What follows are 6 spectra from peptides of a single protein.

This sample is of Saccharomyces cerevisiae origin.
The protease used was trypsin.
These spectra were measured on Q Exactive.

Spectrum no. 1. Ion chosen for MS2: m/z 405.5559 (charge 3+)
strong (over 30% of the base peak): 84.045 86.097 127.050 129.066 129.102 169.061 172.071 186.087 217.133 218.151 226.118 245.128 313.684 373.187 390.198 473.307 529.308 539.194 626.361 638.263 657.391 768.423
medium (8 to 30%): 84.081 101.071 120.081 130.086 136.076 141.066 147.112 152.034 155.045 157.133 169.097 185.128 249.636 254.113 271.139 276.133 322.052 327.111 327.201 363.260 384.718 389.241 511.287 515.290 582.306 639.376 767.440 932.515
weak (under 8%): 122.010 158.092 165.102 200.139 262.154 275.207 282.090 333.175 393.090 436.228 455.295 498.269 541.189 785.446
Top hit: GQPFQPSPTKK [99%]
Ions assigned:
mz,ion
147.112,y1
275.207,y2
473.307,y4
657.391,y6
785.446,y7
932.515,y8
515.290,y9^2+
186.087,b2
129.102,y1-H2O
130.086,y1-NH3
455.295,y4-H2O
639.376,y6-H2O
767.440,y7-H2O
768.423,y7-NH3
384.718,y7-NH3^2+
169.061,b2-NH3
158.092,a2
327.201,int(PTK)
373.187,int(QPF)
511.287,int(PSPTK)
84.045,Q-NH3 immonium
84.081,K-NH3 immonium
101.071,Q immonium
120.081,F immonium
Apparently also in the isolation window: GNVC(+45.99)GDAK, 2+, precursor 405.17. Ions: b2 172.071, y2 218.151, b3 271.139, y3 333.175, y4 390.198, y5 539.194, y6 638.263

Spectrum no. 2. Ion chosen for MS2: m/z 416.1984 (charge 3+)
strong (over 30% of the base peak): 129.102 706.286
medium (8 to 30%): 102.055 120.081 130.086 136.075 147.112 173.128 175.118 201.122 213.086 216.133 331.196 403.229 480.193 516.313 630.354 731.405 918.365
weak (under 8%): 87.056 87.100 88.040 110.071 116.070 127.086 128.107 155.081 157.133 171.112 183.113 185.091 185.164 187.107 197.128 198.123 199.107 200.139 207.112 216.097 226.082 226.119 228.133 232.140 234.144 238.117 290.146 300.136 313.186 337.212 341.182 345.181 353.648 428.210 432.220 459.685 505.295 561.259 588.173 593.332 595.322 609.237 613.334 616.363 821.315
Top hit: ISKPDPEC(+45.99)PSK [99%]
Ions assigned:
mz,ion
147.112,y1
234.144,y2
331.196,y3
480.193,y4
609.237,y5
706.286,y6
353.648,y6^2+
821.315,y7
918.365,y8
459.685,y8^2+
201.122,b2
129.102,y1-H2O
130.086,y1-NH3
216.133,y2-H2O
313.186,y3-H2O
183.113,b2-H2O
173.128,a2
341.182,int(KPD)
428.210,int(SKPD)
588.173,int(PDPEC(+45.99))
88.040,D immonium
102.055,E immonium
Apparently also in the isolation window: VTNIIDR, 2+, precursor 415.74. Ions: y1 175.118, y2 290.146, y3 403.229, y4 516.313, y5 630.354, y6 731.405

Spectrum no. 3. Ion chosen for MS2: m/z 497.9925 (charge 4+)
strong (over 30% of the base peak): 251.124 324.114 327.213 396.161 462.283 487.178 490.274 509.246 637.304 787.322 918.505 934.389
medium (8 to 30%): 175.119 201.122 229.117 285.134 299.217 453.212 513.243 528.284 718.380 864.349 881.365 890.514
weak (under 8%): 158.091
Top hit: RGLYLDSLHFSNVYC(+45.99)R [99%]
Ions assigned:
mz,ion
175.119,y1
324.114,y2
487.178,y3
787.322,y6
934.389,y7
327.213,b3
490.274,b4
718.380,b6
918.505,b8
528.284,b9^2+
158.091,y1-NH3
299.217,a3
462.283,a4
201.122,int(SL)
229.117,int(LD)
285.134,int(HF)
453.212,int(DSLH)

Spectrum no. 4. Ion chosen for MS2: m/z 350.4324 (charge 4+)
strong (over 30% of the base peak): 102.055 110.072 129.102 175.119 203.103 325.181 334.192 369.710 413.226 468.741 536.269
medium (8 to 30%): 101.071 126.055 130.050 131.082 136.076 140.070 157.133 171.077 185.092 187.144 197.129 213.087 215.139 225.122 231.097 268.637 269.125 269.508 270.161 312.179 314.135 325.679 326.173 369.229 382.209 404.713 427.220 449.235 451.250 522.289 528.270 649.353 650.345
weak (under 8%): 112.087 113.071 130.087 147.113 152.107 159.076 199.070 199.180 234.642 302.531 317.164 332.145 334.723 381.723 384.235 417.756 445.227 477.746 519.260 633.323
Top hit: LTETESAQAHRR [99%]
Ions assigned:
mz,ion
175.119,y1
234.642,y3^2+
270.161,y4^2+
334.192,y5^2+
369.710,y6^2+
413.226,y7^2+
477.746,y8^2+
528.270,y9^2+
215.139,b2
445.227,b4
451.250,y3-NH3
522.289,y4-NH3
650.345,y5-NH3
325.679,y5-NH3^2+
404.713,y7-NH3^2+
468.741,y8-H2O^2+
519.260,y9-H2O^2+
197.129,b2-H2O
326.173,b3-H2O
427.220,b4-H2O
187.144,a2
131.082,int(SA-CO)
159.076,int(SA)
203.103,int(TE-CO)
213.087,int(TE-H2O)
231.097,int(TE)
314.135,int(TET-H2O)
332.145,int(TET)
101.071,Q immonium
102.055,E immonium
110.072,H immonium
112.087,R-NH3 immonium

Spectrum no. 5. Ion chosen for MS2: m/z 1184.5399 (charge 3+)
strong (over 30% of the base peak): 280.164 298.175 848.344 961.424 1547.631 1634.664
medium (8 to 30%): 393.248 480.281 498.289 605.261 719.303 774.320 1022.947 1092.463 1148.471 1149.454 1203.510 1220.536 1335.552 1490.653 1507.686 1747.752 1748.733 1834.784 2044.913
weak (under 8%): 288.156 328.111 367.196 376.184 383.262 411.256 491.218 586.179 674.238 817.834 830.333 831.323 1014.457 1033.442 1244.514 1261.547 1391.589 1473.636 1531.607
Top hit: WNLNDENFDLFVPLSISPDDQMIENNSNDR [99%]
Ions assigned:
mz,ion
491.218,y4
605.261,y5
719.303,y6
848.344,y7
961.424,y8
1092.463,y9
1220.536,y10
1335.552,y11
1547.631,y13
774.320,y13^2+
1634.664,y14
817.834,y14^2+
1747.752,y15
1834.784,y16
2044.913,y18
1022.947,y18^2+
1033.442,b8
1148.471,b9
1261.547,b10
1507.686,b12
830.333,y7-H2O
831.323,y7-NH3
1203.510,y10-NH3
1014.457,y18-NH3^2+
1244.514,b10-NH3
1391.589,b11-NH3
1490.653,b12-NH3
280.164,int(PLS-H2O)
288.156,int(SIS)
298.175,int(PLS)
328.111,int(PDD)
376.184,int(FDL)
411.256,int(PLSI)
498.289,int(PLSIS)

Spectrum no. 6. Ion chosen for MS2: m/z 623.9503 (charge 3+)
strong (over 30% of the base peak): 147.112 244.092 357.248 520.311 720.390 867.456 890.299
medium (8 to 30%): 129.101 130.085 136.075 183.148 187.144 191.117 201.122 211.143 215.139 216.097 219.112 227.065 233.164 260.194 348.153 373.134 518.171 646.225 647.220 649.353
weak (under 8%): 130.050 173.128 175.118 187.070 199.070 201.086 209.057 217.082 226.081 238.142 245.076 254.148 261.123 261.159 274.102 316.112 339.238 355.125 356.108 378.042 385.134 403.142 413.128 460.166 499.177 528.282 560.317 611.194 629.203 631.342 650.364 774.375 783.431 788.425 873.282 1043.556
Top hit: NEESGEEDIFAEYPIK [99%]
Ions assigned:
mz,ion
147.112,y1
260.194,y2
357.248,y3
520.311,y4
649.353,y5
720.390,y6
867.456,y7
244.092,b2
373.134,b3
460.166,b4
646.225,b6
890.299,b8
129.101,y1-H2O
130.085,y1-NH3
339.238,y3-H2O
631.342,y5-H2O
226.081,b2-H2O
227.065,b2-NH3
355.125,b3-H2O
356.108,b3-NH3
499.177,b5-H2O
629.203,b6-NH3
216.097,a2
183.148,int(PI-CO)
187.070,int(GE)
191.117,int(FA-CO)
199.070,int(ES-H2O)
201.086,int(AE)
211.143,int(PI)
217.082,int(ES)
219.112,int(FA)
233.164,int(IF-CO)
245.076,int(ED)
261.123,int(YP)
261.159,int(IF)
274.102,int(ESG)
316.112,int(GEE)
348.153,int(FAE)
403.142,int(EESG)
136.075,Y immonium

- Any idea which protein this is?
  Protein ECM21 (ECM21, P38167).

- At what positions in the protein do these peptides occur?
  GQPFQPSPTKK (27-37), WNLNDENFDLFVPLSISPDDQMIENNSNDR (375-404), LTETESAQAHRR (514-525), NEESGEEDIFAEYPIK (547-562), RGLYLDSLHFSNVYCR (825-840), ISKPDPECPSK (849-859).

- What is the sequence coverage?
  Coverage: 96 of 1117 residues, 9%.